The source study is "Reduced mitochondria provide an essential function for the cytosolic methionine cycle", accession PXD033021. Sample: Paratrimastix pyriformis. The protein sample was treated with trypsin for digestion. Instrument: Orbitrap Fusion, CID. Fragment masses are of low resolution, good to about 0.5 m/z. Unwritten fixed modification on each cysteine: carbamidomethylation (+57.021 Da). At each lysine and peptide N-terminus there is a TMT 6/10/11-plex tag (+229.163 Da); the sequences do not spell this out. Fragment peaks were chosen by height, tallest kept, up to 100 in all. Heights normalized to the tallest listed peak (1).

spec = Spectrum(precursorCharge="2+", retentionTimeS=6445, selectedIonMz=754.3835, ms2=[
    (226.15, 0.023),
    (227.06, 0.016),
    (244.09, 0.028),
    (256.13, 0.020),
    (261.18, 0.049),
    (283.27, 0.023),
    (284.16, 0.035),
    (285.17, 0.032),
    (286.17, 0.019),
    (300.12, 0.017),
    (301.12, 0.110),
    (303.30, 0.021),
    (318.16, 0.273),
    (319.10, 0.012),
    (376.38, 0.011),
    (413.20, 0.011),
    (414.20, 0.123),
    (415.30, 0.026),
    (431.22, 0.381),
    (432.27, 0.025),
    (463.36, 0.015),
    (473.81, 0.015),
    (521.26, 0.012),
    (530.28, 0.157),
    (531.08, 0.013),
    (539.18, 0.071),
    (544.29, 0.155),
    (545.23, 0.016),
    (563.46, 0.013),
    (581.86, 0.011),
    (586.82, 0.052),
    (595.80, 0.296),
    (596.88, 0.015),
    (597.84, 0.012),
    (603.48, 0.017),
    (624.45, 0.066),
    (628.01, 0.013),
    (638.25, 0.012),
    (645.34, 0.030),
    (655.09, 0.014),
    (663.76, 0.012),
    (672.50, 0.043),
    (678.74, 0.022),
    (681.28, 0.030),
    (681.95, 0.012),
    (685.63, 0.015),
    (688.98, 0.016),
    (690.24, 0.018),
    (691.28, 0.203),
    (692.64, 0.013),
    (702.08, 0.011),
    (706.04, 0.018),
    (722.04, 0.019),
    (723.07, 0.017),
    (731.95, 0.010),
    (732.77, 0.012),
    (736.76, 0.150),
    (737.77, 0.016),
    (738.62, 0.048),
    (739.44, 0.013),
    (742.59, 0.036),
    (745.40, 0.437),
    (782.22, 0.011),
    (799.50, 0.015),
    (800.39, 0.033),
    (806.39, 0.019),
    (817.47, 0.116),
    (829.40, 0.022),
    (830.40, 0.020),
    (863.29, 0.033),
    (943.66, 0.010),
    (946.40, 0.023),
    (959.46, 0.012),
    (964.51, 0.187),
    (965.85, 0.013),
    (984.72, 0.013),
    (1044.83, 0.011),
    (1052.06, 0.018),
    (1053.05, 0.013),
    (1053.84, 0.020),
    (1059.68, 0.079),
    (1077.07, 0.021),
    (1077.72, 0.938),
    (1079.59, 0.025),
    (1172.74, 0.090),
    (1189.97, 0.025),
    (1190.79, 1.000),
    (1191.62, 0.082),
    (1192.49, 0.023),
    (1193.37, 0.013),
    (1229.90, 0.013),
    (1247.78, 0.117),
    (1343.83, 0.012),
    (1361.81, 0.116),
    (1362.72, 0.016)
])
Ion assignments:
261.18: y2 +NQ
318.16: y3 +G
431.22: y4 +I
645.34: y6 +TI
817.47: y8 +N(+0.98)G
691.28: b4
863.29: b6 +N(+0.98)G
1077.72: b8 +TI
1190.79: b9 +I
1247.78: b10 +G
1361.81: b11 +N
244.09: y2-NH3
301.12: y3-NH3
414.20: y4-NH3
800.39: y8-NH3
1059.68: b8-H2O
1172.74: b9-H2O
544.29: y5 or b3
964.51: y9 or b7
745.40: p-H2O++
432.27: y4 M+1
1191.62: b9 M+1
1362.72: b11 M+1
Candidate peptides:
1. GQEFN(+0.98)GTIIGNQ (very high, 98%)
PTMs: deamidation on N5
Monoisotopic mass: 1506.7517 Da
Precursor error: +0.5 ppm
Backbone bonds with an ion: 6 of 11
Source protein: Uridylate kinase (PAPYR_3093, A0ABQ8UTF8)
Protein positions: 220-231
Neutral mass: 1506.752 Da